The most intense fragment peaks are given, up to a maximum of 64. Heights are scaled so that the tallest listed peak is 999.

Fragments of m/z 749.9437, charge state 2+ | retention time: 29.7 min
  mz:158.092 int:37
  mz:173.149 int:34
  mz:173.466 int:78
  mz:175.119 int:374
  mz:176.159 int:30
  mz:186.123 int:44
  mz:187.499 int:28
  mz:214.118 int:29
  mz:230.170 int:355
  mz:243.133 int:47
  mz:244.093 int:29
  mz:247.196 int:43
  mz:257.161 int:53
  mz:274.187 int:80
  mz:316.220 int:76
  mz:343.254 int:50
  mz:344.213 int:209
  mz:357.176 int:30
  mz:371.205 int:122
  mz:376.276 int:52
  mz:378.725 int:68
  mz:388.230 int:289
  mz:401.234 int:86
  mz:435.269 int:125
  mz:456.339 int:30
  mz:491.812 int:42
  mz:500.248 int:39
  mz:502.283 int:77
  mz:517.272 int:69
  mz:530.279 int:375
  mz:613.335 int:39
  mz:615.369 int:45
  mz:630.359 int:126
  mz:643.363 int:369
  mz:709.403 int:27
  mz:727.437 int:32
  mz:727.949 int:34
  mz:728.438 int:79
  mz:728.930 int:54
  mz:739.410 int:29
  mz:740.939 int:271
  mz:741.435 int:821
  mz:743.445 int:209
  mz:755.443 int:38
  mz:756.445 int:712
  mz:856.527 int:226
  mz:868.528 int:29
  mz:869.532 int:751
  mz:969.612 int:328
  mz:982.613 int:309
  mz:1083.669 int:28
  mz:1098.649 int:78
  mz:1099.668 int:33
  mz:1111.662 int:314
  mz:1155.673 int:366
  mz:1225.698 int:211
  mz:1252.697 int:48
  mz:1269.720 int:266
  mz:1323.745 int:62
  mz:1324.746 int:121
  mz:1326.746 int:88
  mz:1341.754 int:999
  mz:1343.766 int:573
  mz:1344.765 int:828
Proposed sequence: [+229.1629]-NGELLLLENVR (prob. 99%)
Modified residues: a TMT 6/10/11-plex tag on the N-terminus
Formula: C63[13C]4H116N17[15N]O20
Mass error: +0.7 ppm
Share of listed intensity explained: 66%
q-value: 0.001
Observed mass: 1497.873 Da
Marked peaks: 741.435: p-NH3++; 869.532: b6; 756.445: b5; 530.279: b3; 175.119: y1; 643.363: b4; 1155.673: y10; 230.170: tag ion; 969.612: y8; 1111.662: b8; 982.613: b7; 388.230: y3; 740.939: p-H2O++; 856.527: y7; 1225.698: b9; 344.213: b1; 743.445: y6; 630.359: y5; 371.205: y3-NH3; 401.234: b2; 274.187: y2; 1098.649: y9; 502.283: a3; 316.220: a1; 517.272: y4; 257.161: y2-NH3; 243.133: EL internal; 615.369: a4; 186.123: NV-CO internal; 613.335: y5-NH3; 500.248: y4-NH3; 158.092: y1-NH3; 357.176: LEN internal; 739.410: b5-NH3; 244.093: EN internal; 214.118: NV internal

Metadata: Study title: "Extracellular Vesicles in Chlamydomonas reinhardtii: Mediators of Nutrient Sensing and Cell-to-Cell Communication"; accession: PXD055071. Species sampled: Chlamydomonas reinhardtii. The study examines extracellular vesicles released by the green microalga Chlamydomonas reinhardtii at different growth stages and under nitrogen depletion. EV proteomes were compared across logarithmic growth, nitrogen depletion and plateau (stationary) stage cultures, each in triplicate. Sample details: material: extracellular vesicles from culture medium. Digestion was done with trypsin. Tandem mass spectra were obtained on Orbitrap Fusion by means of HCD fragmentation.